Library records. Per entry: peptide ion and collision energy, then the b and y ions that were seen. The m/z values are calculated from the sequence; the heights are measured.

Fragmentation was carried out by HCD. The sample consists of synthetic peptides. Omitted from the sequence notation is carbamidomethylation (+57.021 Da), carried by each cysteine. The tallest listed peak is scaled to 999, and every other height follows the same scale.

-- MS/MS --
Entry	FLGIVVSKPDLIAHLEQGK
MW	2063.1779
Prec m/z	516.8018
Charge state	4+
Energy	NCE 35
m/z	Height	label
147.113	178	y1
204.134	132	y2
261.160	498	b2
318.181	238	b3
332.193	142	y3
356.193	247	y6^2+
391.711	181	y7^2+
407.559	56	y11^3+
448.253	30	y8^2+
450.258	26	y12^3+
461.235	201	y4
479.268	110	y13^3+
504.795	160	y9^2+
512.291	302	y14^3+
545.314	521	y15^3+
562.309	73	y10^2+
574.320	310	y5
583.009	77	y16^3+
602.016	530	y17^3+
610.835	999	y11^2+
639.710	102	y18^3+
674.883	230	y12^2+
711.378	324	y6
718.399	731	y13^2+
767.933	561	y14^2+
782.416	392	y7
817.467	426	y15^2+
895.500	124	y8
902.520	44	y17^2+
1008.584	39	y9
1123.611	37	y10
1220.663	476	y11

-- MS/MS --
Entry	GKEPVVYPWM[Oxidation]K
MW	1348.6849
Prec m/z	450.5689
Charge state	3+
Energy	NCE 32
m/z	Height	label
147.113	109	y1
186.124	181	b2
206.613	9	b4^2+
256.147	138	b5^2+
289.144	455	y4^2+
294.148	490	y2
305.682	13	b6^2+
315.166	254	b3
370.675	70	y5^2+
387.213	9	b7^2+
412.219	128	b4
420.210	6	y6^2+
480.228	256	y3
511.287	438	b5
577.280	999	y4
610.356	520	b6
740.344	169	y5
773.419	15	b7
839.412	21	y6

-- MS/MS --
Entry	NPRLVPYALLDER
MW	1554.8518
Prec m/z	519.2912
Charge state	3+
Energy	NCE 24
m/z	Height	label
175.119	80	y1
241.148	48	b4^2+
266.640	60	y4^2+
290.682	190	b5^2+
304.162	368	y2
323.182	223	y5^2+
339.208	546	b6^2+
358.701	57	y6^2+
368.204	36	b3
419.188	526	y3
420.740	130	b7^2+
456.259	647	b8^2+
481.288	237	b4
488.759	584	y8^2+
512.801	338	b9^2+
532.273	999	y4
569.343	39	b10^2+
580.357	911	b5
645.357	653	y5
672.885	24	y11^2+
716.394	613	y6
721.412	24	y12^2+
840.473	362	b7
879.457	169	y7
911.510	701	b8
976.510	317	y8
1024.594	125	b9

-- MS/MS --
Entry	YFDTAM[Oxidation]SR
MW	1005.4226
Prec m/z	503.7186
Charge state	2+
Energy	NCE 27
m/z	Height	label
175.119	8	y1
262.151	21	y2
291.139	2	y5^2+
311.139	165	b2
409.186	35	y3
422.187	29	y7^2+
426.166	72	b3
480.223	111	y4
527.214	11	b4
581.271	220	y5
696.298	999	y6
843.367	228	y7

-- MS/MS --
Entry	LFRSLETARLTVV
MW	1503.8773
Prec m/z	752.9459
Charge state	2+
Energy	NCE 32
m/z	Height	label
118.086	82	y1
217.155	226	y2
261.160	277	b2
417.261	436	b3
504.293	103	b4
537.806	664	b9^2+
594.348	101	b10^2+
617.377	91	b5
622.870	462	y11^2+
644.872	341	b11^2+
694.406	690	b12^2+
696.404	136	y12^2+
746.420	667	b6
759.472	583	y7
847.467	149	b7
888.515	372	y8
918.504	149	b8
1001.599	269	y9
1088.631	999	y10

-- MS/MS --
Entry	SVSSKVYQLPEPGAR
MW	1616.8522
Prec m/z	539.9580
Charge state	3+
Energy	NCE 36
m/z	Height	label
175.119	93	y1
187.108	197	b2
200.619	49	y4^2+
246.156	7	y2
274.140	19	b3
313.666	85	y6^2+
361.172	7	b4
370.208	3	y7^2+
376.203	4	b7^2+
400.230	949	y4
489.267	31	b5
529.273	67	y5
565.304	47	y10^2+
588.335	77	b6
626.326	999	y6
629.351	14	y11^2+
672.867	4	y12^2+
716.383	20	y13^2+
722.378	5	b14^2+
739.410	122	y7
751.398	46	b7
867.468	68	y8
879.457	66	b8
992.541	11	b9
1030.532	153	y9
1129.600	57	y10

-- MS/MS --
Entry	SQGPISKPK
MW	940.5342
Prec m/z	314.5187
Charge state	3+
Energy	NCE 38
m/z	Height	label
147.113	271	y1
216.098	87	b2
244.166	999	y2
273.119	90	b3
372.261	56	y3
459.293	142	y4
572.377	104	y5

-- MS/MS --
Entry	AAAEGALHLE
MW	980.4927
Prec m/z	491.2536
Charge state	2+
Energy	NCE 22
m/z	Height	label
143.081	999	b2
148.060	66	y1
214.119	583	b3
261.145	94	y2
291.666	1	y5^2+
320.177	4	y6^2+
343.161	360	b4
361.185	22	b8^2+
384.698	74	y7^2+
398.203	177	y3
400.183	56	b5
417.727	20	b9^2+
420.217	904	y8^2+
455.735	192	y9^2+
471.220	58	b6
511.287	146	y4
582.325	97	y5
584.304	22	b7
639.346	840	y6
721.363	40	b8
768.389	376	y7
834.447	23	b9
839.426	598	y8
910.463	42	y9

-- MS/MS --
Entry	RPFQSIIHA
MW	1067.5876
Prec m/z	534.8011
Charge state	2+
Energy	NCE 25
m/z	Height	label
227.114	568	y2
254.161	9	b2
340.198	92	y3
365.206	26	b6^2+
421.748	18	b7^2+
490.277	830	b8^2+
529.288	18	b4
616.320	27	b5
729.404	233	b6
842.488	999	b7
912.494	35	y8

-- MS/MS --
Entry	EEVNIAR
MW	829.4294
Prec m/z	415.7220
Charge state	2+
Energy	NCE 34
m/z	Height	label
175.119	363	y1
237.145	3	y4^2+
246.156	520	y2
259.092	145	b2
286.679	7	y5^2+
358.161	5	b3
359.240	376	y3
472.204	1	b4
473.283	999	y4
572.352	607	y5
701.394	63	y6